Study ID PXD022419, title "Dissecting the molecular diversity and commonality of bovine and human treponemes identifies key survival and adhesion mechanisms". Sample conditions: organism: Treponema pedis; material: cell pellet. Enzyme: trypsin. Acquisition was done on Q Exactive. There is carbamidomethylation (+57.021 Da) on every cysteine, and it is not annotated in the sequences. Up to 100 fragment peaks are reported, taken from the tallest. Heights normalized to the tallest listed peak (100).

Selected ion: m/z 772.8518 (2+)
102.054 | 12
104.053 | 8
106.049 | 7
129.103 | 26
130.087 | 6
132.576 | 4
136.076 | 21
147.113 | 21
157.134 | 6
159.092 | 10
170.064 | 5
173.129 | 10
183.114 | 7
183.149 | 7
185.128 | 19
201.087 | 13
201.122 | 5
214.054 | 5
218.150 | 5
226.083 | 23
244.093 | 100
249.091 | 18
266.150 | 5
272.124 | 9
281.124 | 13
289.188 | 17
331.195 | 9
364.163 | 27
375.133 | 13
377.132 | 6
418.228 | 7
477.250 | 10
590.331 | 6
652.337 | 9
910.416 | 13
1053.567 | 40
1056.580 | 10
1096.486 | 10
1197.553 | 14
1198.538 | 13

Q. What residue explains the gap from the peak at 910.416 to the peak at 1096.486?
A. The spacing of 186.070 matches tryptophan (W), whose residue mass is 186.079.

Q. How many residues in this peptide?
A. Residue count: 13.

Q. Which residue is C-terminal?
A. Lysine (K).

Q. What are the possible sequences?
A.
1. VTM(ox)TWEEAYEAAK, almost certain

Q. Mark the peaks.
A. 102.054 (immonium E), 104.053 (immonium M), 129.103 (y1-H2O), 130.087 (y1-NH3), 136.076 (immonium Y), 147.113 (y1), 159.092 (immonium W), 173.129 (a2), 183.114 (b2-H2O), 201.122 (b2), 218.150 (y2), 272.124 (internal EAA), 289.188 (y3), 418.228 (y4), 652.337 (y6), 910.416 (y8), 1096.486 (y9), 1197.553 (y10)